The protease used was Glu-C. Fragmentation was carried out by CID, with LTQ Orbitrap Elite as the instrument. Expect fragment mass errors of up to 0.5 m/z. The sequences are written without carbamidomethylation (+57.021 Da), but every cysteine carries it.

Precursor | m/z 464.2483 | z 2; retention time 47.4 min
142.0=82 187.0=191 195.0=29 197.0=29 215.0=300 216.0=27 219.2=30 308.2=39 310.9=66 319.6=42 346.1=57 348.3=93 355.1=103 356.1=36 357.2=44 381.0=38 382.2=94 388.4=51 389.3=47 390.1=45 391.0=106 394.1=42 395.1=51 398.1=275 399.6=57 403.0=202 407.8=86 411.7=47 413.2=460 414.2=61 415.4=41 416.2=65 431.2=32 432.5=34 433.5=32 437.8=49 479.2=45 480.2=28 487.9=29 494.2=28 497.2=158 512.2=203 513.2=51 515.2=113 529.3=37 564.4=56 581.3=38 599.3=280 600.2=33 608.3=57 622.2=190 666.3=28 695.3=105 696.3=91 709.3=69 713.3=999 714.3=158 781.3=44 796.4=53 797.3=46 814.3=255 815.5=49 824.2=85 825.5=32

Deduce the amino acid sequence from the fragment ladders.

Precursor m/z 464.2483 at 2+ works out to 926.482 Da neutral mass.

y series read C-terminus first; origin at water plus a proton (19.018):
y2 219.2: +200.2 = a mass that would fit A + E, or L/I + S, or T + V
y3 356.1: +136.9 = H
y4 413.2: +57.1 = G
y5 512.2: +99.0 = V
y6 599.3: +87.1 = S
y7 713.3: +114.0 = N
y8 814.3: +101.0 = T
Whole peptide (MH+) minus the last y ion: 113.2 = L/I

Starting from a proton (1.007), the b series reads from the N-terminus:
b2 215.0: +214.0 = a mass that would fit D + V, or L/I + T
b4 416.2: +201.2 = a mass that would fit N + S
b5 515.2: +99.0 = V
b7 709.3: +194.1 = a mass that would fit G + H, or P + P
From the final b ion to the whole peptide (MH+ minus water): 200.2 = a mass that would fit A + E, or L/I + S, or T + V

Partial sequence: LTNSVGH[200.2]. L = Leu or Ile.

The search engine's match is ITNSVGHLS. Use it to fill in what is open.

The gap of 200.2 is LS, calculated 200.116.
Its calculated mass is 926.482 Da, and the precursor gives 926.482.

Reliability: 0.99
Assigned peaks:
a2	187.0
b2-H2O	197.0
b2	215.0
y2	219.2
y7-H2O 2+	348.3
b7 2+	355.1
y3	356.1
y4-H2O	395.1
b4-H2O	398.1
y8 2+	407.8
y4	413.2
y4 iso1	414.2
b4	416.2
y5-H2O	494.2
b5-H2O	497.2
y5	512.2
y5 iso1	513.2
b5	515.2
y6-H2O	581.3
y6	599.3
y6 iso1	600.2
y7-H2O	695.3
b7	709.3
y7	713.3
y7 iso1	714.3
y8-H2O	796.4
y8	814.3
y8 iso1	815.5